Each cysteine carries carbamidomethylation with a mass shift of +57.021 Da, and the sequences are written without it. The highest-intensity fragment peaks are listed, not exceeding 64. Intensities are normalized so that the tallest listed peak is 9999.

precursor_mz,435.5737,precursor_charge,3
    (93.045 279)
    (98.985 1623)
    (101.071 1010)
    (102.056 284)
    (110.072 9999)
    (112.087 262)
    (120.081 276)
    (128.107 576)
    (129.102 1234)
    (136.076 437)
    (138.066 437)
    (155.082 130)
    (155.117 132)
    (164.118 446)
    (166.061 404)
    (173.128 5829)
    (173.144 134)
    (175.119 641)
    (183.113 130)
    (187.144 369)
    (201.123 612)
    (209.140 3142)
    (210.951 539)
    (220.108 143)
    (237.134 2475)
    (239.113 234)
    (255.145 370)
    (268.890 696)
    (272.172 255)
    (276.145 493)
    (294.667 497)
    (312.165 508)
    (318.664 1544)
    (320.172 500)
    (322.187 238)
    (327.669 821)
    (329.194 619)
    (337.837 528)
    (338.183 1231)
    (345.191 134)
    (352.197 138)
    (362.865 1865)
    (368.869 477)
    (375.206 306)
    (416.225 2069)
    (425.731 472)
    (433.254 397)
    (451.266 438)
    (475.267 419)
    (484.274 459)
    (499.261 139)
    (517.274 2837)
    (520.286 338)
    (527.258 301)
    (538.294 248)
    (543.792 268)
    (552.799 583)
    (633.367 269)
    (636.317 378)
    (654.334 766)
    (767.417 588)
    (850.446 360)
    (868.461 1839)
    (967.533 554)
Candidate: TVHVTLHTSGPR
Certainty: 99%
Modified residues: none | Molecular formula: C56H93N19O17 | Precursor mass error: -0.3 ppm | Explained intensity: 76% | Bond coverage: 10 of 11 | Observed mass: 1303.699 Da | Order not fixed by the main ion series: T1-V2
Identified fragments: 175.119 = y1+, 272.172 = y2+, 329.194 = y3+, 416.225 = y4+, 517.274 = y5+, 654.334 = y6+, 327.669 = y6++, 767.417 = y7+, 868.461 = y8+, 967.533 = y9+, 484.274 = y9++, 552.799 = y10++, 368.869 = y10+++, 201.123 = b2+, 338.183 = b3+, 538.294 = b5+, 255.145 = y2-NH3+, 312.165 = y3-NH3+, 499.261 = y5-H2O+, 636.317 = y6-H2O+, 318.664 = y6-H2O++, 375.206 = y7-H2O++, 850.446 = y8-H2O+, 425.731 = y8-H2O++, 475.267 = y9-H2O++, 543.792 = y10-H2O++, 183.113 = b2-H2O+, 320.172 = b3-H2O+, 520.286 = b5-H2O+, 633.367 = b6-H2O+, 173.128 = a2+, 155.082 = internal GP, 209.140 = internal VH-CO, 237.134 = internal VH, 239.113 = internal HT, 352.197 = internal TLH, 451.266 = internal HVTL, 110.072 = H immonium, 112.087 = R-NH3 immonium

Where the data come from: Species of origin: Phaeodactylum tricornutum. The sample: material: cells. The sample was digested using trypsin. Tandem mass spectra were obtained on Q Exactive Plus.